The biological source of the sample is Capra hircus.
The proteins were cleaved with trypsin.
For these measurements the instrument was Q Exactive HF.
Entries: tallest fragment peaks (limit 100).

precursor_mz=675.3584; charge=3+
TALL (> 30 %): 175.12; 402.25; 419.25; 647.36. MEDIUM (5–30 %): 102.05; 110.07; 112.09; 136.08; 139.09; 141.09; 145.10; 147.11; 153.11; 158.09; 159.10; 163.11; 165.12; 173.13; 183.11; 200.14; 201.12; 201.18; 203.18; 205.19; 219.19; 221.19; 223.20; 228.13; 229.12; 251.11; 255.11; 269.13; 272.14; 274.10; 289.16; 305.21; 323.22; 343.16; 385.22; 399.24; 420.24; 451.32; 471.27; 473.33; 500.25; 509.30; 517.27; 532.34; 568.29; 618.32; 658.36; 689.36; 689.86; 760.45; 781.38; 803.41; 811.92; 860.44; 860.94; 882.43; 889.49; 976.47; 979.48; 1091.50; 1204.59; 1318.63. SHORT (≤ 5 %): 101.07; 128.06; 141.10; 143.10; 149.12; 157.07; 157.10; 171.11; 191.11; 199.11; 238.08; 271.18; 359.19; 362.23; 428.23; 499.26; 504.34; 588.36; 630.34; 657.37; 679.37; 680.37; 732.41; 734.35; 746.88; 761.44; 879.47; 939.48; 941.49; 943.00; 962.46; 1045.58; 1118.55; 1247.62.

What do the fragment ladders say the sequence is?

The precursor is at m/z 675.3584, its charge is 3+, and its neutral mass is 2023.053 Da.

y ions read from the C-terminal end; the starting point is water plus a proton (19.018):
y1 175.12: +156.10 = R
y2 289.16: +114.04 = N
y3 402.25: +113.09 = L/I
y4 517.27: +115.02 = perhaps D
y5 618.32: +101.05 = T
y6 781.38: +163.06 = Y
y7 882.43: +101.05 = T
y8 979.48: +97.05 = P
Final y -> MH+: 1044.58 = a gap that this step does not resolve

b series, read from the N-terminus, beginning at a proton (1.007):
b1 419.25: +418.24 = N with the terminal +304.21
b2 532.34: +113.09 = L/I
b3 647.36: +115.02 = D
b4 760.45: +113.09 = L/I
b5 889.49: +129.04 = E
b6 1045.58: +156.09 = R

What the steps support is [+304.2054]-NLDLERPTYT[gap 115.02]LNR; they leave the rest open. Each L may be isoleucine.

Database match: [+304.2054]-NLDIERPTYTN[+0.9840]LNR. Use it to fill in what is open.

115.02 = N[+0.9840] (calculated 115.027)
The peptide's calculated mass is 2023.064 Da.

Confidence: 99%
Peak assignments:
E immonium: 102.05
R-NH3 immonium: 112.09
Y immonium: 136.08
y1-NH3: 158.09
int(PT-CO): 171.11
y1: 175.12
int(PT): 199.11
int(LN-CO): 200.14
int(LD-CO): 201.12
int(LN): 228.13
int(LD): 229.12
y2-NH3: 272.14
y2: 289.16
int(N[+0.9840]LN): 343.16
y3-NH3: 385.22
int(IER): 399.24
y3: 402.25
b1: 419.25
y4-H2O: 499.26
y4-NH3: 500.25
a2: 504.34
y4: 517.27
b2: 532.34
y9²⁺: 568.29
y5: 618.32
b3-NH3: 630.34
b3: 647.36
y11²⁺: 689.36
y11²⁺ 13C: 689.86
y12²⁺: 746.88
b4: 760.45
y6: 781.38
y13²⁺: 803.41
b11²⁺: 811.92
y7: 882.43
b5: 889.49
y8-NH3: 962.46
y8: 979.48
b6: 1045.58
y9-NH3: 1118.55
y10-NH3: 1247.62